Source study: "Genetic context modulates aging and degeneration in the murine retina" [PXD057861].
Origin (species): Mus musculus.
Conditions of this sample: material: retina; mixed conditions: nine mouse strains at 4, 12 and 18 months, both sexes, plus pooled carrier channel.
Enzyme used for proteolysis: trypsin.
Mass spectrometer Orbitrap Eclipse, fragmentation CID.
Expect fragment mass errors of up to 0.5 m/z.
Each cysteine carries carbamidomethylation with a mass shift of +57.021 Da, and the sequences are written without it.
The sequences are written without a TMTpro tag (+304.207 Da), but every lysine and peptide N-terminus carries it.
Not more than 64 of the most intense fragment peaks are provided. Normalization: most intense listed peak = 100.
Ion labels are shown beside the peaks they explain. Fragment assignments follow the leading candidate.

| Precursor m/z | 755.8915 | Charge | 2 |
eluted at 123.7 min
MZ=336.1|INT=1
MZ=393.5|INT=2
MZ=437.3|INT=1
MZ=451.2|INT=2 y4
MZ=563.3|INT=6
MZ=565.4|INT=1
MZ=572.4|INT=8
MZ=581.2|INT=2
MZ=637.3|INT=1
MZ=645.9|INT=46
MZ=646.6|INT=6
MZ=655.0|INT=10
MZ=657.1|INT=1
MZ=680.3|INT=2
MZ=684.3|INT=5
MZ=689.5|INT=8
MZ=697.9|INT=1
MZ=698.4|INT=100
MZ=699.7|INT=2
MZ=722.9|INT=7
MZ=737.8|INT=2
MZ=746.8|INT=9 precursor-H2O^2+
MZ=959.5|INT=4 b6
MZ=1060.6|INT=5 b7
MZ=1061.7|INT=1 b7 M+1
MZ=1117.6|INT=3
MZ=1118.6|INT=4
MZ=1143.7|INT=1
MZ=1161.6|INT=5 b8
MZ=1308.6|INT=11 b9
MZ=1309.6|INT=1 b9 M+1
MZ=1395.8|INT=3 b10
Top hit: GYSFSLTTFSP [90%]
Chemical formula: C65[13C]7H104N12[15N]2O21; Monoisotopic mass: 1509.7676 Da; Precursor mass error: +0.6 ppm; Explained intensity: 16%; Cleavages seen: 5 of 10; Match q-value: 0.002; From protein: Proteasome subunit alpha type-2 (Psma2, P49722); Location: 5-15; Protein's organism: Mus musculus; Termini: one end was not made by the enzyme; Order not shown by the fragments: G1-L6